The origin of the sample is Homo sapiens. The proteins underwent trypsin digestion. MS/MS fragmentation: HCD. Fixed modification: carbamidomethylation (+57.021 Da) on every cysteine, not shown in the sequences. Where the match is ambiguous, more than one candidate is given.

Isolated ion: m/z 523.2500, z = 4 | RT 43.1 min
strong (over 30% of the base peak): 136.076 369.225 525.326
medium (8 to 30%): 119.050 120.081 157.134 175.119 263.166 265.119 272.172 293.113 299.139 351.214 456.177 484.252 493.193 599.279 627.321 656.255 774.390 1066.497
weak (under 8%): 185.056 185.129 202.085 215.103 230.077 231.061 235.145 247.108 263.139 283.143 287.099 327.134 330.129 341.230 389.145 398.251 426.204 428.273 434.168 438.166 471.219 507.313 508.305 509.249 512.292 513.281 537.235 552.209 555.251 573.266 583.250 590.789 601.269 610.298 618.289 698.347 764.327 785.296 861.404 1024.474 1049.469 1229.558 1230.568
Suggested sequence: RALGN[Deamidated]NFYEYYVDDPPR, probability 0.50 / RALGNN[Deamidated]FYEYYVDDPPR, probability 0.40
Localization is not certain.
Source protein: GTP cyclohydrolase 1 feedback regulatory protein (GCHFR, P30047)
Position in protein: 38-54
Precursor neutral mass: 2088.971 Da
Ions assigned for the first candidate:
175.12,y1
272.17,y2
369.23,y3
484.25,y4
599.28,y5
698.35,y6
861.40,y7
1024.47,y8
341.23,b3
398.25,b4
513.28,b5
627.32,b6
774.39,b7
1066.50,b9
1229.56,b10
351.21,y3-H2O
610.30,b6-NH3
1049.47,b9-NH3
157.13,int(AL-CO)
185.13,int(AL)
215.10,int(VD)
230.08,int(N[Deamidated]N)
231.06,int(DD)
235.15,int(YV-CO)
263.14,int(YV)
265.12,int(YE-CO)
287.10,int(GN[Deamidated]N)
293.11,int(YE)
299.14,int(YY-CO)
327.13,int(YY)
330.13,int(VDD)
426.20,int(YYV)
434.17,int(GN[Deamidated]NF)
438.17,int(YEY-H2O)
456.18,int(YEY)
493.19,int(YVDD)
120.08,imm. F
136.08,imm. Y
1230.57,b10 M+1